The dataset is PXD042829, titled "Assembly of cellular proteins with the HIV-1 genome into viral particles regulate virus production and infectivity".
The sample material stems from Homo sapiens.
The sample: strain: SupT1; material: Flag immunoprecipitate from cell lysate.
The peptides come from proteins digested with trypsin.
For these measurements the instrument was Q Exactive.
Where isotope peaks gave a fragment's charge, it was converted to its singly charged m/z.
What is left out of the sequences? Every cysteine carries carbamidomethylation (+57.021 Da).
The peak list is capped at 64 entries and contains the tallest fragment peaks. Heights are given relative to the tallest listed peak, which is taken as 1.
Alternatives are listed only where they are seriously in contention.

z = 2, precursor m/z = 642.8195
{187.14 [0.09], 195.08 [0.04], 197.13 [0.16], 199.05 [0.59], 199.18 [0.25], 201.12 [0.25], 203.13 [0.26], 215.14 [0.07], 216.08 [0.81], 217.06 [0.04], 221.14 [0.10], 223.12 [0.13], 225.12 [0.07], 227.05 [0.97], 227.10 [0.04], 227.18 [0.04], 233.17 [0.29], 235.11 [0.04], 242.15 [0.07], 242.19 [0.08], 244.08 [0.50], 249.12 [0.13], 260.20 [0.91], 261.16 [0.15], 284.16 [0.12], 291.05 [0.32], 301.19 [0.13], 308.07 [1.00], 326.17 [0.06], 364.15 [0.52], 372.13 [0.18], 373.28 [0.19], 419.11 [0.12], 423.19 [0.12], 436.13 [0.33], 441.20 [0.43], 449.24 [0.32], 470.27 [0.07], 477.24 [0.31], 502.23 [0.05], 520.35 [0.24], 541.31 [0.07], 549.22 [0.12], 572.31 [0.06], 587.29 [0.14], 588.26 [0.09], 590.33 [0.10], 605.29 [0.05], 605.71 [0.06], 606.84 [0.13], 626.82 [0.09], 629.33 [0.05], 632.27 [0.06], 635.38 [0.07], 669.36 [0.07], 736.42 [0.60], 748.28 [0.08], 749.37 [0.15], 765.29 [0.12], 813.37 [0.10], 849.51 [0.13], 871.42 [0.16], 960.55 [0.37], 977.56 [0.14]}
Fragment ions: 260.20 y2+ +LK | 373.28 y3+ +I | 520.35 y4+ +F | 635.38 y5+ +D | 736.42 y6+ +T | 849.51 y7+ +L | 977.56 y8+ +Q | 308.07 b2+ +CM(ox) | 436.13 b3+ +Q | 549.22 b4+ +L | 765.29 b6+ +TD | 242.19 y2-H2O+ | 960.55 y8-NH3+ | 244.08 b2-CH4SO+ | 372.13 b3-CH4SO+ | 419.11 b3-NH3+ | 748.28 b6-NH3+ | 364.15 internal-TDF | 477.24 internal-LTDF
Putative IDs:
#1 CM(ox)QLTDFILK - very high, 99%
Mods: oxidation on M2; Formula: C56H93N13O17S2; Precursor error: -0.7 ppm; Intensity explained: 44%; Bonds covered: 7 of 9; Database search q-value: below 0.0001; Source protein: Large ribosomal subunit protein eL14 (RPL14, P50914); Precursor neutral mass: 1283.624 Da; Order taken from the database: C1-M2, L9-K10